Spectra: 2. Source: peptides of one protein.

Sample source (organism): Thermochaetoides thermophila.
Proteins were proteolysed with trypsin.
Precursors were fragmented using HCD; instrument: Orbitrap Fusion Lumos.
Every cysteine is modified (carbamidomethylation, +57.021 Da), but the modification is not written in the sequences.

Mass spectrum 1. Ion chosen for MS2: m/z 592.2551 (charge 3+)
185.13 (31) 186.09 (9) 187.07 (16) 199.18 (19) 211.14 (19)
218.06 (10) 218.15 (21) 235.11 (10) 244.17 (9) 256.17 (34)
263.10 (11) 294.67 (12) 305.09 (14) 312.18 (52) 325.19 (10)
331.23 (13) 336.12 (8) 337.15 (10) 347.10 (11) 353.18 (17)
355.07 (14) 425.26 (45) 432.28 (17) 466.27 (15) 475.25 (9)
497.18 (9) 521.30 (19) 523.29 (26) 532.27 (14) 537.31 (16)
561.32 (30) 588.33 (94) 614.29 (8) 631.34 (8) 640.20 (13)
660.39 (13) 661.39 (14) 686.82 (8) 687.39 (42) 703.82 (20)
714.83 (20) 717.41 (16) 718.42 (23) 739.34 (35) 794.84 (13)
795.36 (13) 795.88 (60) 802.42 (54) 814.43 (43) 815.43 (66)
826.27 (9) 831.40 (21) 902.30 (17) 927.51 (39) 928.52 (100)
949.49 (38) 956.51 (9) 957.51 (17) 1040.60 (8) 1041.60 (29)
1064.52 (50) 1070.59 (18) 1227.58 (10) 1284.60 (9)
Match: N[Deamidated]ACGSGYDFDVYIHR
P(correct): 0.95
Labelled peaks: y2 at 312.18, y3 at 425.26, y4 at 588.33, y4²⁺ at 294.67, y5 at 687.39, y6 at 802.42, y7 at 949.49, y7²⁺ at 475.25, y8 at 1064.52, y9 at 1227.58, y9²⁺ at 614.29, y10 at 1284.60, y12²⁺ at 714.83, y13²⁺ at 794.84, b2 at 187.07, b3 at 347.10, b8 at 826.27, internal CGS at 305.09, internal GYD at 336.12

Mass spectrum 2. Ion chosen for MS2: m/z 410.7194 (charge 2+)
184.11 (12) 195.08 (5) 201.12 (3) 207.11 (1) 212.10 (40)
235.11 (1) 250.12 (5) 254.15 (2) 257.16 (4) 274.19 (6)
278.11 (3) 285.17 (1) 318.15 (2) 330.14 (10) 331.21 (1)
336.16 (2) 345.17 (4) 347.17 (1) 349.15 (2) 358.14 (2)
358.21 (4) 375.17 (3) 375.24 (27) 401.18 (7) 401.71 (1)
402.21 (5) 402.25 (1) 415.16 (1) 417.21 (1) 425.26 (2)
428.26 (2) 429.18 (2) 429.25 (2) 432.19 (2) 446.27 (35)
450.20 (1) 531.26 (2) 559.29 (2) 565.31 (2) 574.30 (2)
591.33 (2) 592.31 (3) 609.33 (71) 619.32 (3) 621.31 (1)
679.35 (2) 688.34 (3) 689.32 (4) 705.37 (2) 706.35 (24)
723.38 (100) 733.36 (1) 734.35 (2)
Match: PNYATVR
P(correct): 0.99
Labelled peaks: y2 at 274.19, y3 at 375.24, y4 at 446.27, y5 at 609.33, y6 at 723.38, b2 at 212.10, b3 at 375.17, y2-NH3 at 257.16, y3-NH3 at 358.21, y4-H2O at 428.26, y4-NH3 at 429.25, y5-H2O at 591.33, y5-NH3 at 592.31, y6-H2O at 705.37, y6-NH3 at 706.35, b2-NH3 at 195.08, b3-NH3 at 358.14, b4-NH3 at 429.18, a2 at 184.11, a3 at 347.17, prec-H2O²⁺ at 401.71, prec-NH3²⁺ at 402.21, internal TV at 201.12, internal YA-CO at 207.11, internal YA at 235.11, internal NY-CO at 250.12, internal NY at 278.11, internal YAT-H2O at 318.15, internal YAT at 336.16, internal NYA at 349.15, internal NYAT at 450.20

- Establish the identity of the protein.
  NADH dehydrogenase [ubiquinone] flavoprotein 1, mitochondrial (CTHT_0040970, G0SA46, Chaetomium thermophilum).

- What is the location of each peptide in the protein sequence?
  PNYATVR (47-53), NACGSGYDFDVYIHR (211-225).

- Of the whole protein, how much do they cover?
  Covered residues: 22/507 (4%).